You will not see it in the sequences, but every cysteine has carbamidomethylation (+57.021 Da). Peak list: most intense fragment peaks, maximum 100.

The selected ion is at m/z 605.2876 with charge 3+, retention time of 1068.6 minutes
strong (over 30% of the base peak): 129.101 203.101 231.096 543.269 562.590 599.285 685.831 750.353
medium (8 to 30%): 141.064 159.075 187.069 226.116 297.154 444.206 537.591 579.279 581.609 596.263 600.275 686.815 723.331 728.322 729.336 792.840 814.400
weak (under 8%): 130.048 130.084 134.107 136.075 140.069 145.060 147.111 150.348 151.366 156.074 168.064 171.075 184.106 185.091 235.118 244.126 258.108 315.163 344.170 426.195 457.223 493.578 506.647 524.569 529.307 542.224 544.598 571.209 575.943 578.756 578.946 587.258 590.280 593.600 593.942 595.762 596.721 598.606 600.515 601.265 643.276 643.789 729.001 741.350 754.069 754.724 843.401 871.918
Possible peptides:
1. ADKESRPENEEERPK (99%)
Elemental formula: C73H120N24O30; Precursor error: -10.6 ppm; Matched intensity: 53%; Cleavages seen: 9 of 14; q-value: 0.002; Measured neutral mass: 1812.841 Da; Residues whose order the peaks leave open: S5-R6, P7-E8, N9-E10, E12-P14
Peak annotations: y1-H2O 129.101, y1-NH3 130.084, y1 147.111, a2 159.075, b2 187.069, b3-H2O 297.154, b3 315.163, b6²⁺ 344.170, b4-H2O 426.195, b4 444.206, b8²⁺ 457.223, y4 529.307, y13³⁺ 543.269, b10²⁺ 578.756, y14³⁺ 581.609, precursor-H2O³⁺ 599.285, b11²⁺ 643.276, y11²⁺ 685.831, y12-H2O²⁺ 741.350, y12²⁺ 750.353, y13²⁺ 814.400, y14²⁺ 871.918

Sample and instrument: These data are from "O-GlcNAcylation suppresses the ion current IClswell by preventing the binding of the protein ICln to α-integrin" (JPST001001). Organism of origin: Homo sapiens. Protein digestion was performed with trypsin. The instrument was Q Exactive.